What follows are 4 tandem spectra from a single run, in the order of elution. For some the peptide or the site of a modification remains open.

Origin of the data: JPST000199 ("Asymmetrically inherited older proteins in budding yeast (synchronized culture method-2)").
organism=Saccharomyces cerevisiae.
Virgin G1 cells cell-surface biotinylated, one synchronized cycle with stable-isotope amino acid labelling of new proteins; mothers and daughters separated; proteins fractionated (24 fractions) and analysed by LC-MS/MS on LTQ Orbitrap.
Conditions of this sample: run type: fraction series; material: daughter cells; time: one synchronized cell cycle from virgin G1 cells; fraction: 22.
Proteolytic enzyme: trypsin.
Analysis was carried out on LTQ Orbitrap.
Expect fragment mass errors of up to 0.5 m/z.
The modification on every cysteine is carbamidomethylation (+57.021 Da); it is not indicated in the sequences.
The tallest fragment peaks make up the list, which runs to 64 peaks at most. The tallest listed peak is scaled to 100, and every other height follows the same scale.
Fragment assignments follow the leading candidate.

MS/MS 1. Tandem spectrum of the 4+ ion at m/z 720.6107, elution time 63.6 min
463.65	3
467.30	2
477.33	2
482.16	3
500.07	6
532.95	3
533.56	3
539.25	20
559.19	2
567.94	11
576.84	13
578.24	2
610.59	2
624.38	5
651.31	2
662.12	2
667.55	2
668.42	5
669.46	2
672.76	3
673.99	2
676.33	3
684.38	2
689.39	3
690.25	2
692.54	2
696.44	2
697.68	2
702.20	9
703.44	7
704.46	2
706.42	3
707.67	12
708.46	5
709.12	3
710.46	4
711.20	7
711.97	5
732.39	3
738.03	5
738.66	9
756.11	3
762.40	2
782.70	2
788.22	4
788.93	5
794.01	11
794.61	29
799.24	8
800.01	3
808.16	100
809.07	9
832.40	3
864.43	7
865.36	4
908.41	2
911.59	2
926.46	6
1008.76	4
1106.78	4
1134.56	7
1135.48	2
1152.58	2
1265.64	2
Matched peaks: y15^3 = 539.25 | y16^3 or b12^2 = 576.84 | y5 = 578.24 | b7 = 668.42 | b7 M+1 = 669.46 | b15^2 = 710.46 | y15-H2O^2 or y15-NH3^2 = 799.24 | y15^2 = 808.16 | y8 = 926.46 | y19^2 = 1008.76 | y21^2 = 1106.78 | b12-H2O = 1134.56 | b13 = 1265.64
Proposed peptide: SPNSNPAPVSNSIPGNHAVIPNHTNTSR
ID confidence: 90%
Close rivals: none in contention
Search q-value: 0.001
Precursor neutral mass: 2878.414 Da

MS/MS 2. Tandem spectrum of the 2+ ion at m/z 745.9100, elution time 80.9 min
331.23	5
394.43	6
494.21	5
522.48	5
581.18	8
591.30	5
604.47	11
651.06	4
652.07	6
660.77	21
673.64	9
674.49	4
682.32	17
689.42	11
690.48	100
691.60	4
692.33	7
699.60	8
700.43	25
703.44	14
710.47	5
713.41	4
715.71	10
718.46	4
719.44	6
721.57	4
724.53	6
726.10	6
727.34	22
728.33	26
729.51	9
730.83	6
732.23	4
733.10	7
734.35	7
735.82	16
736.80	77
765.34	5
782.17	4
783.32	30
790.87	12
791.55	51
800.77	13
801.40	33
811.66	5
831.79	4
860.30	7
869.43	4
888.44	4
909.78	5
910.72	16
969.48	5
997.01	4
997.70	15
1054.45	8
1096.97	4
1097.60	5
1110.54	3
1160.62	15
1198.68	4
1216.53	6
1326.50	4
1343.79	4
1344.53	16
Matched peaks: -
Proposed peptide: no confident match
Precursor neutral mass: 1489.805 Da

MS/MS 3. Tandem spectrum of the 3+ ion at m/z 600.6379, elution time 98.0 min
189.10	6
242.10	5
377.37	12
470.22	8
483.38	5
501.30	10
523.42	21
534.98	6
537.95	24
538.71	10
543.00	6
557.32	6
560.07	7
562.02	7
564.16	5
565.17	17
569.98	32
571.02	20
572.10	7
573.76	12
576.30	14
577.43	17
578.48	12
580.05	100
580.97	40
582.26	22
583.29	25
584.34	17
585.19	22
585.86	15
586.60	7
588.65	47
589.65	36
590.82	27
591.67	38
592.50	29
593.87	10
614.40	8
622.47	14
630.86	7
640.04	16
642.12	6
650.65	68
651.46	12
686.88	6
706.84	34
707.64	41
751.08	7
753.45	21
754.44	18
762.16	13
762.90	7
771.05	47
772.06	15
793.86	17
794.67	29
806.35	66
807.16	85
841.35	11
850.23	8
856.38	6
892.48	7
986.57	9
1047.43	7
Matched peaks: b2 = 189.10 | b3-H2O = 242.10 | y6^2 = 377.37 | y3 = 470.22 | b5-H2O = 483.38 | b5 = 501.30 | y9^2 = 593.87 | b6 = 614.40 | y10^2 = 650.65 | y11^2 = 706.84 | y6 = 753.45 | y12^2 = 771.05 | y13^2 = 806.35 | y14^2 = 850.23 | b9 = 1047.43
Proposed peptide: TSAQLLCCLPSVWHK
ID confidence: 99%
Close rivals: none in contention
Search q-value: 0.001
Precursor neutral mass: 1798.892 Da

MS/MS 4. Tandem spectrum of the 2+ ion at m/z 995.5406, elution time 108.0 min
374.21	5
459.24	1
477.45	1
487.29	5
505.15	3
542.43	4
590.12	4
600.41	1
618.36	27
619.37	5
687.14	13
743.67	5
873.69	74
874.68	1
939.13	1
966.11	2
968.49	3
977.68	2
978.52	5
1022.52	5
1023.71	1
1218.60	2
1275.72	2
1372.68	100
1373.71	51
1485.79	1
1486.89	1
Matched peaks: b4-H2O = 487.29 | b4 = 505.15 | b5 = 618.36 | b5 M+1 = 619.37 | y13^2 = 687.14 | y14^2 = 743.67 | y16^2 = 873.69 | b9 = 968.49 | y9 = 1022.52 | y9 M+1 = 1023.71 | y11 = 1218.60 | y13 = 1372.68 | y13 M+1 = 1373.71 | y14 = 1485.79 | y14 M+1 = 1486.89
Proposed peptide: IMPYIPGPVPYVTNSITK
ID confidence: 90%
Close rivals: none in contention
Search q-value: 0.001
Precursor neutral mass: 1989.067 Da